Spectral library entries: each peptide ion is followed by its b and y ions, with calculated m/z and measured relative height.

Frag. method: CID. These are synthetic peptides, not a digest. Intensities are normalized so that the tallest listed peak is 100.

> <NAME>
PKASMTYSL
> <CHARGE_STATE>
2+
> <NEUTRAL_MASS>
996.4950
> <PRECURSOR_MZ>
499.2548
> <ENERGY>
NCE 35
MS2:
219.134 = 55 <y2>
226.155 = 16 <b2>
258.136 = 1 <b5 2+>
297.192 = 10 <b3>
382.197 = 25 <y3>
384.224 = 14 <b4>
390.191 = 9 <b7 2+>
433.707 = 100 <b8 2+>
450.728 = 5 <y8 2+>
483.245 = 20 <y4>
515.265 = 24 <b5>
614.285 = 6 <y5>
616.312 = 46 <b6>
701.317 = 6 <y6>
772.355 = 10 <y7>
779.376 = 88 <b7>
866.408 = 40 <b8>
900.450 = 5 <y8>

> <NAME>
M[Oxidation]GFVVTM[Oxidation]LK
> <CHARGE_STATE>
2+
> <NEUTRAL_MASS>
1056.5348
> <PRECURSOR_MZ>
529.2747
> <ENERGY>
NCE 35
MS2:
205.064 = 19 <b2>
260.197 = 4 <y2>
304.178 = 1 <y5 2+>
352.133 = 67 <b3>
407.232 = 6 <y3>
427.246 = 2 <y7 2+>
451.201 = 39 <b4>
455.757 = 1 <y8 2+>
508.280 = 39 <y4>
550.269 = 12 <b5>
607.348 = 71 <y5>
651.317 = 2 <b6>
706.417 = 100 <y6>
798.352 = 2 <b7>
853.485 = 13 <y7>
910.507 = 4 <y8>
911.437 = 5 <b8>

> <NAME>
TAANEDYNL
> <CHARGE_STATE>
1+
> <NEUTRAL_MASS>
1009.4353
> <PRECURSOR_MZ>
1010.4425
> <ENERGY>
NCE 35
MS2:
358.172 = 4 <b4>
409.208 = 3 <y3>
487.215 = 22 <b5>
524.235 = 4 <y4>
602.242 = 49 <b6>
653.278 = 10 <y5>
765.305 = 95 <b7>
767.321 = 24 <y6>
838.358 = 47 <y7>
879.348 = 100 <b8>
909.395 = 3 <y8>

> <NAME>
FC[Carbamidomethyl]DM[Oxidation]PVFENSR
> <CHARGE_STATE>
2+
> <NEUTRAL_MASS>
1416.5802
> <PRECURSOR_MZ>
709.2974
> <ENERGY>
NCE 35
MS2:
262.151 = 2 <y2>
308.106 = 14 <b2>
326.656 = 1 <y5 2+>
376.190 = 11 <y6 2+>
376.194 = 11 <y3>
423.133 = 22 <b3>
424.717 = 5 <y7 2+>
498.234 = 1 <y8 2+>
505.237 = 29 <y4>
555.748 = 1 <y9 2+>
570.169 = 37 <b4>
635.763 = 8 <y10 2+>
652.305 = 50 <y5>
667.221 = 2 <b5>
751.373 = 5 <y6>
766.290 = 19 <b6>
848.426 = 100 <y7>
913.358 = 12 <b7>
995.461 = 14 <y8>
1042.401 = 6 <b8>
1110.488 = 43 <y9>
1156.444 = 2 <b9>
1243.476 = 1 <b10>
1270.519 = 1 <y10>

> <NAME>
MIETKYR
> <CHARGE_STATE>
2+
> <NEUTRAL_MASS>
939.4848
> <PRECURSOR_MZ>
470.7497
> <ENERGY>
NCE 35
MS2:
175.119 = 5 <y1>
245.132 = 30 <b2>
284.166 = 2 <y4 2+>
338.182 = 16 <y2>
348.687 = 15 <y5 2+>
374.174 = 9 <b3>
405.229 = 26 <y6 2+>
466.277 = 6 <y3>
475.222 = 1 <b4>
567.325 = 45 <y4>
603.317 = 2 <b5>
696.367 = 100 <y5>
766.380 = 2 <b6>
809.452 = 11 <y6>

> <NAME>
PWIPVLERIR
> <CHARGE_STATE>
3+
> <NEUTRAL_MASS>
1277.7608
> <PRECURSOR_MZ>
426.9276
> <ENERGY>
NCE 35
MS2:
175.119 = 2 <y1>
222.656 = 3 <y3 2+>
284.139 = 38 <b2>
287.177 = 1 <y4 2+>
288.203 = 1 <y2>
343.719 = 1 <y5 2+>
393.253 = 1 <y6 2+>
397.223 = 10 <b3>
441.780 = 100 <y7 2+>
444.304 = 2 <y3>
494.276 = 1 <b4>
496.290 = 1 <b8 2+>
498.322 = 92 <y8 2+>
552.832 = 2 <b9 2+>
573.347 = 1 <y4>
593.345 = 2 <b5>
686.431 = 1 <y5>
706.429 = 1 <b6>
785.499 = 1 <y6>
835.471 = 1 <b7>
882.552 = 1 <y7>
991.572 = 1 <b8>

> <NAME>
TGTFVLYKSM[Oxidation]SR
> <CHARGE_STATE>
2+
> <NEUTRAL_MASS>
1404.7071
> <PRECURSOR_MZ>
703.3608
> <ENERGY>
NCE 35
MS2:
260.124 = 3 <b3>
262.151 = 3 <y2>
394.192 = 2 <y6 2+>
407.193 = 6 <b4>
409.186 = 9 <y3>
450.734 = 4 <y7 2+>
496.218 = 49 <y4>
499.271 = 1 <b9 2+>
500.268 = 9 <y8 2+>
506.261 = 15 <b5>
572.789 = 1 <b10 2+>
573.802 = 22 <y9 2+>
616.305 = 2 <b11 2+>
619.345 = 11 <b6>
624.313 = 68 <y5>
624.326 = 68 <y10 2+>
652.837 = 10 <y11 2+>
782.408 = 10 <b7>
787.377 = 92 <y6>
900.461 = 100 <y7>
910.503 = 8 <b8>
997.535 = 8 <b9>
999.529 = 28 <y8>
1144.571 = 2 <b10>
1146.598 = 4 <y9>
1231.603 = 1 <b11>
1247.645 = 1 <y10>
1304.667 = 1 <y11>

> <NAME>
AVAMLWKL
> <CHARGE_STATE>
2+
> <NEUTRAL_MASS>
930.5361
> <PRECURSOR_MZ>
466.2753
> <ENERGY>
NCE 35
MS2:
132.102 = 2 <y1>
171.113 = 26 <b2>
242.150 = 14 <b3>
260.197 = 14 <y2>
280.184 = 1 <y4 2+>
373.190 = 26 <b4>
381.223 = 11 <y6 2+>
400.728 = 88 <b7 2+>
430.757 = 3 <y7 2+>
446.276 = 36 <y3>
486.274 = 26 <b5>
559.360 = 31 <y4>
672.354 = 49 <b6>
690.401 = 23 <y5>
761.438 = 100 <y6>
800.449 = 91 <b7>
860.506 = 1 <y7>

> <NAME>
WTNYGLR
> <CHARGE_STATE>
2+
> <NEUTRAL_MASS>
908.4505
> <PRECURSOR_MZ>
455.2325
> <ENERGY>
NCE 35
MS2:
175.119 = 15 <y1>
288.134 = 39 <b2>
288.203 = 39 <y2>
311.669 = 1 <y5 2+>
345.224 = 26 <y3>
362.193 = 1 <y6 2+>
402.177 = 4 <b3>
508.288 = 17 <y4>
565.241 = 6 <b4>
622.262 = 100 <b5>
622.331 = 100 <y5>
723.378 = 25 <y6>
735.346 = 3 <b6>

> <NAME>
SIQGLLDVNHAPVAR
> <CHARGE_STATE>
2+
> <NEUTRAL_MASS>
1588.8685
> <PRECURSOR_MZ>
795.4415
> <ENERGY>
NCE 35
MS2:
246.156 = 2 <y2>
329.182 = 2 <b3>
345.224 = 1 <y3>
382.712 = 3 <y7 2+>
386.203 = 8 <b4>
432.246 = 2 <y8 2+>
442.277 = 100 <y4>
489.759 = 2 <y9 2+>
499.287 = 9 <b5>
513.314 = 61 <y5>
539.288 = 1 <b10 2+>
546.301 = 9 <y10 2+>
602.844 = 6 <y11 2+>
612.372 = 8 <b6>
623.333 = 4 <b12 2+>
631.354 = 36 <y12 2+>
650.373 = 37 <y6>
672.867 = 2 <b13 2+>
695.383 = 29 <y13 2+>
708.386 = 1 <b14 2+>
727.398 = 12 <b7>
764.416 = 74 <y7>
826.467 = 6 <b8>
863.485 = 65 <y8>
940.510 = 4 <b9>
978.512 = 96 <y9>
1077.569 = 41 <b10>
1091.596 = 88 <y10>
1148.606 = 92 <b11>
1204.680 = 8 <y11>
1245.659 = 3 <b12>
1261.701 = 29 <y12>
1344.727 = 8 <b13>
1389.760 = 4 <y13>
1415.764 = 12 <b14>

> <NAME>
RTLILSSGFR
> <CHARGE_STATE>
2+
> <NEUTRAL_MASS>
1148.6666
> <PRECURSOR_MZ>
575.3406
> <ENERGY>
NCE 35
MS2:
175.119 = 22 <y1>
258.156 = 3 <b2>
277.140 = 1 <y5 2+>
299.208 = 3 <b5 2+>
322.187 = 3 <y2>
333.682 = 1 <y6 2+>
342.724 = 1 <b6 2+>
371.240 = 9 <b3>
379.209 = 9 <y3>
386.240 = 1 <b7 2+>
390.224 = 1 <y7 2+>
446.766 = 1 <y8 2+>
466.241 = 14 <y4>
484.324 = 35 <b4>
488.285 = 3 <b9 2+>
497.290 = 1 <y9 2+>
553.273 = 91 <y5>
597.408 = 39 <b5>
666.357 = 45 <y6>
684.440 = 23 <b6>
771.472 = 21 <b7>
779.441 = 32 <y7>
828.494 = 50 <b8>
892.525 = 53 <y8>
975.562 = 72 <b9>
993.573 = 100 <y9>

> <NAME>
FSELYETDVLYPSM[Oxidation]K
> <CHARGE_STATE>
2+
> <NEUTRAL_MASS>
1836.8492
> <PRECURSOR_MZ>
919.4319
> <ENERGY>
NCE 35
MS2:
294.148 = 1 <y2>
364.150 = 1 <b3>
381.180 = 3 <y3>
427.228 = 1 <y7 2+>
477.234 = 3 <b4>
478.233 = 100 <y4>
535.265 = 1 <y9 2+>
640.298 = 4 <b5>
641.296 = 63 <y5>
681.318 = 1 <y11 2+>
737.860 = 1 <y12 2+>
754.380 = 21 <y6>
769.340 = 6 <b6>
802.382 = 1 <y13 2+>
845.898 = 1 <y14 2+>
853.449 = 7 <y7>
870.388 = 4 <b7>
968.476 = 11 <y8>
985.415 = 6 <b8>
1069.523 = 16 <y9>
1084.483 = 18 <b9>
1197.567 = 47 <b10>
1198.566 = 33 <y10>
1360.631 = 89 <b11>
1361.629 = 36 <y11>
1457.683 = 1 <b12>
1474.713 = 4 <y12>
1544.716 = 1 <b13>
1603.756 = 1 <y13>
1691.751 = 2 <b14>